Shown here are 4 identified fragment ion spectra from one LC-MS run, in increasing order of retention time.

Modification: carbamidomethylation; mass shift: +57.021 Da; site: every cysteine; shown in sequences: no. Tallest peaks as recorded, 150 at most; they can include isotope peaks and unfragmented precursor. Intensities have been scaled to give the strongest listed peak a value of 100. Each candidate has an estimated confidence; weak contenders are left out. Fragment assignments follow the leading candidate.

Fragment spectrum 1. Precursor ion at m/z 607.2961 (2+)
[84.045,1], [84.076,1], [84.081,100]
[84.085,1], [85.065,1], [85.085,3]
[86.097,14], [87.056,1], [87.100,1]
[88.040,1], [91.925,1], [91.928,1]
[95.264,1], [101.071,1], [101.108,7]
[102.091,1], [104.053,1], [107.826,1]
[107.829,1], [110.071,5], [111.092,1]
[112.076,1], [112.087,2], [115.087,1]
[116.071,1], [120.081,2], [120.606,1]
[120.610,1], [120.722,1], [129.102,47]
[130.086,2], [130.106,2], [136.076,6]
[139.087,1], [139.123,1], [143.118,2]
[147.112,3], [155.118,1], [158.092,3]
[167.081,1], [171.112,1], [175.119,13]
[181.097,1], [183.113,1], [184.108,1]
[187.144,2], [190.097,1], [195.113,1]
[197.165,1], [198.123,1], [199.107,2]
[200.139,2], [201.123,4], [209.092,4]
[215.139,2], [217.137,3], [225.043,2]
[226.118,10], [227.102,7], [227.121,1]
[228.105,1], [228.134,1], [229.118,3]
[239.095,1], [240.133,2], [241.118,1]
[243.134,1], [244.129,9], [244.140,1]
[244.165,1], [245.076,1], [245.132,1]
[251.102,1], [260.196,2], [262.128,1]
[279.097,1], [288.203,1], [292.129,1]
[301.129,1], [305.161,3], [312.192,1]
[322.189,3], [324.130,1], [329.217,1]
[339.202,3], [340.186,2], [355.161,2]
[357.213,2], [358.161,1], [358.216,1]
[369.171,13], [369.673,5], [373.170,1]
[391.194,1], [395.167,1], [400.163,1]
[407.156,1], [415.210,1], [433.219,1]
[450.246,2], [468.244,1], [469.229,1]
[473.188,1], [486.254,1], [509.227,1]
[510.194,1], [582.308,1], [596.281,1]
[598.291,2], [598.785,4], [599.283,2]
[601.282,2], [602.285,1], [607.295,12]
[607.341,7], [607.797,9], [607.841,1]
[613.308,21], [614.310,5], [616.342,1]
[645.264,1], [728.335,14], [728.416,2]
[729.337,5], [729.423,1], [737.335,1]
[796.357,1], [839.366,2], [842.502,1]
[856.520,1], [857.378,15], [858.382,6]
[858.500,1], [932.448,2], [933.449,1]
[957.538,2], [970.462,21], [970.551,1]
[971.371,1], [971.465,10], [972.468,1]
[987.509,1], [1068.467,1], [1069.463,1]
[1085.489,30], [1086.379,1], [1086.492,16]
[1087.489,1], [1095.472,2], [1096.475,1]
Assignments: 84.045 [imm E-H2O], 84.081 [imm K-NH3], 85.085 [imm K-NH3 isotope], 86.097 [imm L/I], 87.100 [imm L/I isotope], 88.040 [imm D], 101.071 [imm Q], 101.108 [a1], 112.087 [imm R-NH3], 120.081 [imm F], 136.076 [imm Y], 158.092 [y1-NH3], 175.119 [y1], 201.123 [internal DL-CO], 215.139 [internal LE-CO], 226.118 [b2-H2O], 227.102 [b2-NH3], 227.121 [b2-H2O isotope], 228.105 [b2-NH3 isotope], 229.118 [internal DL], 243.134 [internal LE], 244.129 [b2], 245.076 [internal ED], 251.102 [internal DY-CO], 279.097 [internal DY], 292.129 [internal YQ], 305.161 [y2-NH3], 322.189 [y2], 329.217 [a3], 339.202 [b3-H2O], 340.186 [b3-NH3], 357.213 [b3], 358.161 [internal DLE], 358.216 [b3 isotope], 407.156 [internal DYQ], 433.219 [y3-NH3], 450.246 [y3], 468.244 [b4-H2O], 469.229 [b4-NH3], 473.188 [internal DLED], 486.254 [b4], 596.281 [y4-NH3], 598.291 [parent-H2O^2+], 598.785 [parent-NH3^2+], 599.283 [parent-NH3^2+ isotope], 601.282 [b5], 602.285 [b5 isotope], 607.295 [parent^2+], 607.797 [parent^2+ isotope], 613.308 [y4], 614.310 [y4 isotope], 728.335 [y5], 729.337 [y5 isotope], 839.366 [y6-H2O], 857.378 [y6], 858.382 [y6 isotope], 970.462 [y7], 971.465 [y7 isotope], 972.468 [y7 2nd isotope], 1068.467 [y8-NH3], 1069.463 [y8-NH3 isotope], 1085.489 [y8], 1086.492 [y8 isotope], 1087.489 [y8 2nd isotope]
Best match: KDLEDYQFR
Match probability: 99%
Next best: nothing close
Mods: none | Chemical formula: C54H80N14O18 | Share of listed intensity explained: 70%

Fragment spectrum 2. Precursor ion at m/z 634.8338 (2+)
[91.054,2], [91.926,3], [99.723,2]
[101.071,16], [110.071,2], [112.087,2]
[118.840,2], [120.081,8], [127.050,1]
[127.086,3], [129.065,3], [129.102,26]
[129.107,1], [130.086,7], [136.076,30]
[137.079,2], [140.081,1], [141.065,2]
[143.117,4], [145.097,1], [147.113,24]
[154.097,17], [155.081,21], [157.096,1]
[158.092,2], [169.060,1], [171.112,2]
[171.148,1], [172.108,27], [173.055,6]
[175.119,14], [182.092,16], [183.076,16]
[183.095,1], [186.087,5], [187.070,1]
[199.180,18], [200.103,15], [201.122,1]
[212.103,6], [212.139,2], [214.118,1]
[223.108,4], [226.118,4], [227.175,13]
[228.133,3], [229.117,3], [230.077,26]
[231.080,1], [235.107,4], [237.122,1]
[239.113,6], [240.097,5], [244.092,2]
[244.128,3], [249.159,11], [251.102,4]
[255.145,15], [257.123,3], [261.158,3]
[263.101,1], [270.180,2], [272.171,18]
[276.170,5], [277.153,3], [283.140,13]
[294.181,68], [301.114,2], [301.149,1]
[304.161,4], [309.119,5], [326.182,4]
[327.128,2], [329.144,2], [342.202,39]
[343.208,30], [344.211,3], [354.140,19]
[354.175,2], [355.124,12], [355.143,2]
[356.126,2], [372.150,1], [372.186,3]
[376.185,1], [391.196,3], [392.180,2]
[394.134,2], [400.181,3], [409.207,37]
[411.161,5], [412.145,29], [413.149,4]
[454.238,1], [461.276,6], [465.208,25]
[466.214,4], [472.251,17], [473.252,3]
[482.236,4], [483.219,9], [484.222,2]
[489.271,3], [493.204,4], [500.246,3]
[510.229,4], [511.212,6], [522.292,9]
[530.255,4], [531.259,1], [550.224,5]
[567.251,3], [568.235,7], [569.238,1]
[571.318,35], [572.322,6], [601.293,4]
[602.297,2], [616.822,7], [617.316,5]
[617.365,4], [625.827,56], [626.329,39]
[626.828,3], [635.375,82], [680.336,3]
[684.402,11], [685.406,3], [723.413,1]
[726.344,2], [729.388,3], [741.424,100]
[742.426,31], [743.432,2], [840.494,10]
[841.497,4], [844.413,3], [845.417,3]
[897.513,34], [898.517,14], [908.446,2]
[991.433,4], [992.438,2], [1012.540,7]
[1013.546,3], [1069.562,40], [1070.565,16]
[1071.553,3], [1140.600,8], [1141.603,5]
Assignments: 101.071 [a1], 112.087 [imm R-NH3], 129.065 [internal AG], 129.102 [internal GV-CO], 143.117 [internal GI-CO], 157.096 [internal GV], 158.092 [y1-NH3], 171.112 [internal GI], 172.108 [a2], 173.055 [internal GD], 175.119 [y1], 182.092 [b2-H2O], 183.076 [b2-NH3], 183.095 [b2-H2O isotope], 200.103 [b2], 201.122 [internal VE-CO], 214.118 [internal GVG], 229.117 [internal VE], 230.077 [internal GDG], 231.080 [internal GDG isotope], 239.113 [b3-H2O], 240.097 [b3-NH3], 244.092 [internal AGD], 255.145 [y2-NH3], 257.123 [b3], 270.180 [internal VGI], 272.171 [y2], 301.114 [internal AGDG], 326.182 [y3-NH3], 329.144 [internal GDGV], 342.202 [internal IVE], 354.140 [b4-H2O], 355.124 [b4-NH3], 355.143 [b4-H2O isotope], 356.126 [b4-NH3 isotope], 372.150 [b4], 411.161 [b5-H2O], 412.145 [b5-NH3], 413.149 [b5-NH3 isotope], 454.238 [y4-H2O], 472.251 [y4], 473.252 [y4 isotope], 510.229 [b6-H2O], 511.212 [b6-NH3], 567.251 [b7-H2O], 568.235 [b7-NH3], 569.238 [b7-NH3 isotope], 571.318 [y5], 572.322 [y5 isotope], 625.827 [parent-H2O^2+], 626.329 [parent-H2O^2+ isotope], 626.828 [parent-H2O^2+ 2nd isotope], 680.336 [b8-H2O], 684.402 [y6], 685.406 [y6 isotope], 723.413 [y7-H2O], 741.424 [y7], 742.426 [y7 isotope], 743.432 [y7 2nd isotope], 840.494 [y8], 841.497 [y8 isotope], 897.513 [y9], 898.517 [y9 isotope], 908.446 [b10-H2O], 1012.540 [y10], 1013.546 [y10 isotope], 1069.562 [y11], 1070.565 [y11 isotope], 1140.600 [y12], 1141.603 [y12 isotope]
Best match: QAGDGVGIVEAPR
Match probability: 99%
Next best: nothing close
Mods: none | Chemical formula: C53H89N17O19 | Share of listed intensity explained: 58%

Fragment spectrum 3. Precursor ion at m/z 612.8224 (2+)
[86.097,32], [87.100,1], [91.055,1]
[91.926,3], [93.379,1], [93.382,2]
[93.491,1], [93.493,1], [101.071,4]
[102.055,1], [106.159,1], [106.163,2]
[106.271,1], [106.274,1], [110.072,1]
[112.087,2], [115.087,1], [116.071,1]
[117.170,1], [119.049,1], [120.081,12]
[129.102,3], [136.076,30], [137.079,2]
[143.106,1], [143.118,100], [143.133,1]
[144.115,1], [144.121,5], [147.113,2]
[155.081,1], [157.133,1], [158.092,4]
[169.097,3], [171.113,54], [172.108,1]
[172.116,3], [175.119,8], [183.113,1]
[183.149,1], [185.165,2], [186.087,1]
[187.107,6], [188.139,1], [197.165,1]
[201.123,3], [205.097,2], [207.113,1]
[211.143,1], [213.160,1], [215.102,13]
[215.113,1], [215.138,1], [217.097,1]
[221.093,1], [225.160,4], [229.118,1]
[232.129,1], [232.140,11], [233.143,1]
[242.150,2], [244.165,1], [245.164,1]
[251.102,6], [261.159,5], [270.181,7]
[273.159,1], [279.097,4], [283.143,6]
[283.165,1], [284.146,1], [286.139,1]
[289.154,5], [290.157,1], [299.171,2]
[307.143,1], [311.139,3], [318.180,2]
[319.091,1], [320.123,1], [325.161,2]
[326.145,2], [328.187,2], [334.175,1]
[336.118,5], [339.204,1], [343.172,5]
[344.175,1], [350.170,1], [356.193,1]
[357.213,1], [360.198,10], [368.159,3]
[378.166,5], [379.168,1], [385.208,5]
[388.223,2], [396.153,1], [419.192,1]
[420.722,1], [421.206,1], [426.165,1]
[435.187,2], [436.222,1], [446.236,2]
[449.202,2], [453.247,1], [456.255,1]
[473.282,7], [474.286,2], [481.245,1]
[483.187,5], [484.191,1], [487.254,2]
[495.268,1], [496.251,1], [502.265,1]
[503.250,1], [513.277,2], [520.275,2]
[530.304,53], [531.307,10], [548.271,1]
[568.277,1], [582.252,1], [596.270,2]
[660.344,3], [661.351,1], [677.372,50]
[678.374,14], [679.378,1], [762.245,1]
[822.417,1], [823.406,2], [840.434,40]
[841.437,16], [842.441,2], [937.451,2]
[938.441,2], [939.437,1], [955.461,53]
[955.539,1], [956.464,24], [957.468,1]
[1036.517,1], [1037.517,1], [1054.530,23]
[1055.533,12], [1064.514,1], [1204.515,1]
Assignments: 86.097 [imm L/I], 87.100 [imm L/I isotope], 101.071 [imm Q], 112.087 [imm R-NH3], 120.081 [imm F], 136.076 [imm Y], 137.079 [imm Y isotope], 143.118 [a2], 144.121 [a2 isotope], 158.092 [y1-NH3], 171.113 [b2], 172.116 [b2 isotope], 175.119 [y1], 185.165 [internal IV-CO], 186.087 [internal QG], 187.107 [internal VD-CO], 205.097 [internal FG], 213.160 [internal IV], 215.102 [internal VD], 215.113 [y2-NH3], 232.140 [y2], 233.143 [y2 isotope], 242.150 [internal LQ], 251.102 [internal DY-CO], 270.181 [b3], 279.097 [internal DY], 283.143 [internal YF-CO], 284.146 [internal YF-CO isotope], 299.171 [internal GLQ], 311.139 [internal YF], 318.180 [internal FGL], 328.187 [internal IVD], 343.172 [y3-NH3], 344.175 [y3-NH3 isotope], 356.193 [internal GLQG], 357.213 [a4], 360.198 [y3], 368.159 [internal YFG], 378.166 [internal VDY], 379.168 [internal VDY isotope], 385.208 [b4], 420.722 [y7^2+], 426.165 [internal DYF], 446.236 [internal FGLQ], 456.255 [y4-NH3], 473.282 [y4], 474.286 [y4 isotope], 481.245 [internal YFGL], 483.187 [internal DYFG], 484.191 [internal DYFG isotope], 513.277 [y5-NH3], 520.275 [a5], 530.304 [y5], 531.307 [y5 isotope], 548.271 [b5], 660.344 [y6-NH3], 661.351 [y6-NH3 isotope], 677.372 [y6], 678.374 [y6 isotope], 679.378 [y6 2nd isotope], 823.406 [y7-NH3], 840.434 [y7], 841.437 [y7 isotope], 842.441 [y7 2nd isotope], 937.451 [y8-H2O], 938.441 [y8-NH3], 939.437 [y8-NH3 isotope], 955.461 [y8], 956.464 [y8 isotope], 957.468 [y8 2nd isotope], 1036.517 [y9-H2O], 1054.530 [y9], 1055.533 [y9 isotope]
Best match: GIVDYFGLQGR
Match probability: 99%
Next best: nothing close
Mods: none | Chemical formula: C56H85N15O16 | Share of listed intensity explained: 88%

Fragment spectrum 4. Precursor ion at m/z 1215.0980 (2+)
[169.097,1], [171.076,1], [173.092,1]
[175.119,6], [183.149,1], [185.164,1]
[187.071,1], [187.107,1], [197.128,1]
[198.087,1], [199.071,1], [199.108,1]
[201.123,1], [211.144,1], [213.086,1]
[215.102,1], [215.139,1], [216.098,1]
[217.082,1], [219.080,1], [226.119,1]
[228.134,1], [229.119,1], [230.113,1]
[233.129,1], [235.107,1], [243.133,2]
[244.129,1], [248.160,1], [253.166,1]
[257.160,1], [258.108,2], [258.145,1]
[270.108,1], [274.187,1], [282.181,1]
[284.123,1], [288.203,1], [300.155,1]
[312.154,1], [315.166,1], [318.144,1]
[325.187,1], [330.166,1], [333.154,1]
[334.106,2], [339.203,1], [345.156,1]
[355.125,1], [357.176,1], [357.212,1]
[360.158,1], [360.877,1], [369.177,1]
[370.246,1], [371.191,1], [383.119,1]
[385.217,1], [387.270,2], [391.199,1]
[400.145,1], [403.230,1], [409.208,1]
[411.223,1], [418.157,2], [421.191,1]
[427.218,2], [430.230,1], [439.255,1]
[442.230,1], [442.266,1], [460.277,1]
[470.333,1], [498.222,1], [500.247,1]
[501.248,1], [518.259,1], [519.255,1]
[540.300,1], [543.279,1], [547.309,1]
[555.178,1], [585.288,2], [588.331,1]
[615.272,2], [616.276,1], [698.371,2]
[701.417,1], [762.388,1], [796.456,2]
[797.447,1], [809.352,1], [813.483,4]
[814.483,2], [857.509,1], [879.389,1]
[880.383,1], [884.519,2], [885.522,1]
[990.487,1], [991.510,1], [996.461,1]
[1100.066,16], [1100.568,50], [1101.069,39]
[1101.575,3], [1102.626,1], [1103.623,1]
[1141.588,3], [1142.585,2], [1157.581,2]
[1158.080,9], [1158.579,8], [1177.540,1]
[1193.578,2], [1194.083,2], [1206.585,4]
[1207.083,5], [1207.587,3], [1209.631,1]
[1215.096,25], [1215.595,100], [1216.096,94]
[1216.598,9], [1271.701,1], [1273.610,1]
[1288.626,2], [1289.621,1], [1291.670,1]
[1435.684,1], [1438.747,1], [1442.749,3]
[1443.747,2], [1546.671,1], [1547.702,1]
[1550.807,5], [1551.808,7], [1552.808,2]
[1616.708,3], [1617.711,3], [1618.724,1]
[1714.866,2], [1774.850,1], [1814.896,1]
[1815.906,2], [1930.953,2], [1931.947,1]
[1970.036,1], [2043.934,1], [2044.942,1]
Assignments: 175.119 [y1], 257.160 [y2-NH3], 274.187 [y2], 282.181 [internal APL], 312.154 [internal LSE-H2O], 318.144 [internal PYG], 330.166 [internal LSE], 370.246 [y3-NH3], 385.217 [internal DLR], 387.270 [y3], 421.191 [internal MFAA], 427.218 [internal PLSE], 500.247 [b4], 501.248 [b4 isotope], 540.300 [internal PLSEI], 615.272 [b5], 616.276 [b5 isotope], 796.456 [y7-NH3], 813.483 [y7], 814.483 [y7 isotope], 879.389 [b7], 884.519 [y8], 885.522 [y8 isotope], 1100.066 [y19^2+], 1102.626 [y10], 1103.623 [y10 isotope], 1157.581 [y20^2+], 1206.585 [parent-NH3^2+], 1207.083 [parent-NH3^2+ isotope], 1207.587 [parent-NH3^2+ 2nd isotope], 1215.096 [parent^2+], 1550.807 [y14], 1551.808 [y14 isotope], 1552.808 [y14 2nd isotope], 1616.708 [b14], 1617.711 [b14 isotope], 1618.724 [b14 2nd isotope]
Best match: DDLRDTYPYGMFAAPLSEIVR
Match probability: 99%
Next best: nothing close
Mods: none | Chemical formula: C109H165N27O34S | Share of listed intensity explained: 21%

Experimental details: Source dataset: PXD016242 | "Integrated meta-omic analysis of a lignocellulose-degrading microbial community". The digestion used trypsin. These are HCD spectra acquired on Q Exactive.